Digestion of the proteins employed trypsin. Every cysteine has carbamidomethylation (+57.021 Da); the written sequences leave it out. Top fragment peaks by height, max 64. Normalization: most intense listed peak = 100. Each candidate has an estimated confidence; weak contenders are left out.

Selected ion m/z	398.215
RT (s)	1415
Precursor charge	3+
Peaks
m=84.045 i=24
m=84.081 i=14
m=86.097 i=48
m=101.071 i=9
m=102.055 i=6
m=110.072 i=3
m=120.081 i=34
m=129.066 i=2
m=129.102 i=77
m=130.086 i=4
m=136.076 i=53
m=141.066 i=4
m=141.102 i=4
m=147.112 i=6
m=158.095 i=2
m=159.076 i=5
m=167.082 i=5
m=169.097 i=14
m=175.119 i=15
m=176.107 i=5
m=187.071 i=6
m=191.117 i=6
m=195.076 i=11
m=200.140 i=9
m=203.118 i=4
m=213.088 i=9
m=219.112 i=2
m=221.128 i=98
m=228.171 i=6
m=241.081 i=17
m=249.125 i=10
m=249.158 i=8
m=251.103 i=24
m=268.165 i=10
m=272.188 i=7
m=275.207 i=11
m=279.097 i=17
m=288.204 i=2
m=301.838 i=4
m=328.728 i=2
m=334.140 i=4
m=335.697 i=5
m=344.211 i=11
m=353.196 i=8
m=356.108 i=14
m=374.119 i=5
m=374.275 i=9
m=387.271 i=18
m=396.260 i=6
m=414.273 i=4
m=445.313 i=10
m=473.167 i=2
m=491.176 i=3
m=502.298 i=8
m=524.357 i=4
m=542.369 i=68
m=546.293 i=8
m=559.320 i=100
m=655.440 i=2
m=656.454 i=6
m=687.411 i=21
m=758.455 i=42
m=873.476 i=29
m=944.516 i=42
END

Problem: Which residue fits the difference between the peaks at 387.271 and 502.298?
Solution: The match is aspartate (D): gap 115.027, residue mass 115.027.

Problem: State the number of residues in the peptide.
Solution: Peptide length = 11 residues.

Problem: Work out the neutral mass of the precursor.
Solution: By the relation M = (m/z − 1.00728) × 3, M is 1191.623 Da.

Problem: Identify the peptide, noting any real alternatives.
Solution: TFADAKGDVLR, 99%

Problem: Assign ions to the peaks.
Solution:
- 559.320: y5
- 221.128: a2
- 86.097: L/I immonium
- 758.455: y7
- 944.516: y9
- 120.081: F immonium
- 873.476: y8
- 687.411: y6
- 387.271: y3
- 175.119: y1
- 84.081: K-NH3 immonium
- 344.211: y6^2
- 249.125: b2
- 200.140: int. AK
- 546.293: y10^2
- 502.298: y4
- 187.071: int. AD
- 191.117: int. FA-CO
- 159.076: int. AD-CO
- 335.697: y6-NH3^2
- 334.140: int. FAD
- 219.112: int. FA
- 158.095: y1-NH3
- 288.204: y2
Looks chimeric with: EEDYLPAVKK (3+), giving y1 147.112, y2 275.207, b3 374.119, y3 374.275, y4 445.313, y5 542.369